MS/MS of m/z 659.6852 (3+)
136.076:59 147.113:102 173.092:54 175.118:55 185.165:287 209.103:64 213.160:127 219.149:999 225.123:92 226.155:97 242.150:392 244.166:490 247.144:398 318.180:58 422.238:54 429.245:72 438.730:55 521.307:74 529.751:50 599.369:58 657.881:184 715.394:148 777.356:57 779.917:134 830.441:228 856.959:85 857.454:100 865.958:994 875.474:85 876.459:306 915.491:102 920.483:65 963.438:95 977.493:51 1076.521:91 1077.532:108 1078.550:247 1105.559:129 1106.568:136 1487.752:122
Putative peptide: FVATEN[+0.9840]GYRPTVVIGQPK
Probability: 0.98
Other possibilities: none
Mods: deamidation on N6 | Formula: C90H141N23O27 | Calculated monoisotopic mass: 1976.0367 Da | Precursor error: -1.5 ppm | Share of listed intensity explained: 66% | Cleavages seen: 9 of 17 | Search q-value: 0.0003 | Observed mass: 1976.034 Da | Residues whose order the peaks leave open: G7-I14, G15-Q16
Matched peaks:
a2	219.15
y16²⁺	865.96
y2	244.17
b2	247.14
int(VI-CO)	185.17
y15²⁺	830.44
y12²⁺	657.88
y13²⁺	715.39
y14²⁺	779.92
int(VI)	213.16
y17²⁺	915.49
y1	147.11
y16-H2O²⁺ isotope	857.45
y2-H2O	226.16
y16-H2O²⁺	856.96
y4	429.25
immonium Y	136.08
b3	318.18
int(AT)	173.09

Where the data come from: Origin (species): Psylliodes chrysocephalus. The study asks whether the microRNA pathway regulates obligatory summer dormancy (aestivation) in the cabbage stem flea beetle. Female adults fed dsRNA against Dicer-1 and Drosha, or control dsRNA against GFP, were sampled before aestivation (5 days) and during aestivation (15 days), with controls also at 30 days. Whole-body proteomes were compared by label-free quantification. Experimental condition: material: whole body, adult females (pool of 4). Cleaved with trypsin. Mass spectrometer Q Exactive, fragmentation HCD.